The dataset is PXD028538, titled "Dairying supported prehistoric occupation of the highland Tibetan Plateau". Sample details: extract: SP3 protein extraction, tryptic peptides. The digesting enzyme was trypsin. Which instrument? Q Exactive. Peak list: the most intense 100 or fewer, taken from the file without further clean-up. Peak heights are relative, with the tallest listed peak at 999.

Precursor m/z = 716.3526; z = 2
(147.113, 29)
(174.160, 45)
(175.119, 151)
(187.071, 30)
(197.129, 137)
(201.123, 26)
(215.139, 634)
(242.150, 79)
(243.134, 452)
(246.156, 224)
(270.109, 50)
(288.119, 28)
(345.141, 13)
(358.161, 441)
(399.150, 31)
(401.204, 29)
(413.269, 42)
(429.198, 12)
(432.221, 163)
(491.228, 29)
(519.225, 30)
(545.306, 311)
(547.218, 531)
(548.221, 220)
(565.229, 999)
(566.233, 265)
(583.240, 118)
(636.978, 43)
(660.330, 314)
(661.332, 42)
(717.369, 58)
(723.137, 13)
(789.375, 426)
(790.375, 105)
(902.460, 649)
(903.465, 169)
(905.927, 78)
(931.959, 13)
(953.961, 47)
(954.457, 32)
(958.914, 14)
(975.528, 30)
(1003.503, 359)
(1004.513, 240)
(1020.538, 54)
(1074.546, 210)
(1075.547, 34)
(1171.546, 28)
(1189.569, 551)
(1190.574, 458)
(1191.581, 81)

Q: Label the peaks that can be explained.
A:
- y1, 175.119
- y2, 246.156
- y4, 432.221
- y5, 545.306
- y6, 660.330
- y7, 789.375
- y8, 902.460
- y9, 1003.503
- y10, 1074.546
- y11, 1189.569
- b2, 243.134
- b3, 358.161
- b4, 429.198
- a2, 215.139
- a4, 401.204
- N(deam)A internal, 187.071
- N(deam)AT-18 internal, 270.109
- N(deam)AT internal, 288.119
- y6 iso1, 661.332
- y7 iso1, 790.375
- y8 iso1, 903.465
- y9 iso1, 1004.513
- y10 iso1, 1075.547
- y11 iso1, 1190.574
- y11 iso2, 1191.581

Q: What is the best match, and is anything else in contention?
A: LEN(deam)ATLEDLGQ(deam)AR
ID confidence: confident

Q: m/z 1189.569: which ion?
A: At m/z 1189.569 the ion is y11, which denotes the last 11 residues (NATLEDLGQAR), charge 1+.

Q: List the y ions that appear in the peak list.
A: y1, y2, y4, y5, y6, y7, y8, y9, y10 and y11.

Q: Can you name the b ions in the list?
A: b2, b3 and b4.

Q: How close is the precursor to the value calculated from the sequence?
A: Calculation gives m/z 716.3517, hence an error of +1.2 ppm.